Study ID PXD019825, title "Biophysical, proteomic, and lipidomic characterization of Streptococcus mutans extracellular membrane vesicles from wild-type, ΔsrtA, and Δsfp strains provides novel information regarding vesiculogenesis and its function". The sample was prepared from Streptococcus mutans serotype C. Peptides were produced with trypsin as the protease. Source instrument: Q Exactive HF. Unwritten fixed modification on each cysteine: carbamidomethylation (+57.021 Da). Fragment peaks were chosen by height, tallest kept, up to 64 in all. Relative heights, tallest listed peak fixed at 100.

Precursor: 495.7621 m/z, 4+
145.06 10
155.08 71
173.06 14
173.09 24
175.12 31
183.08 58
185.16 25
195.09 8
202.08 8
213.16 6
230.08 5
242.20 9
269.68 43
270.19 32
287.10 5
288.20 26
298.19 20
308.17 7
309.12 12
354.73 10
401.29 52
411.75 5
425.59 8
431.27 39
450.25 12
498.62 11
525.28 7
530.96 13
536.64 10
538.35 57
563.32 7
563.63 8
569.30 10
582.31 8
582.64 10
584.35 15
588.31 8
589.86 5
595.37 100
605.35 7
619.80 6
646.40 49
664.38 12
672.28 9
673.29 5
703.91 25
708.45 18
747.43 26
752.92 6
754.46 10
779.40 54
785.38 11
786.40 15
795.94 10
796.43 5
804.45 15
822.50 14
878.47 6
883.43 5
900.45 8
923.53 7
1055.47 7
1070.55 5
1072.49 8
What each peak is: 175.12: y1; 288.20: y2; 401.29: y3; 538.35: y4; 269.68: y4 2+; 595.37: y5; 298.19: y5 2+; 708.45: y6; 354.73: y6 2+; 822.50: y7; 411.75: y7 2+; 589.86: y10 2+; 646.40: y11 2+; 431.27: y11 3+; 703.91: y12 2+; 747.43: y13 2+; 498.62: y13 3+; 804.45: y14 2+; 536.64: y14 3+; 270.19: y2-H2O; 795.94: y14-NH3 2+; 183.08: b2-H2O; 173.09: a2; 145.06: internal GD-CO; 173.06: internal GD; 195.09: internal GH; 202.08: internal NS; 230.08: internal DN; 287.10: internal GDN; 308.17: internal LGH
Matches:
#1 EAGDNSDLRVTNLGHILR - 99%
Calculated mass: 1979.0185 Da | Bond coverage: 12 of 17 | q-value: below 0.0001 | Protein match: ATP-dependent 6-phosphofructokinase (pfkA, Q8DTX6) | Position in protein: 237-254 | Protein's organism: Streptococcus mutans | Order not fixed by the main ion series: E1-D4, R9-T11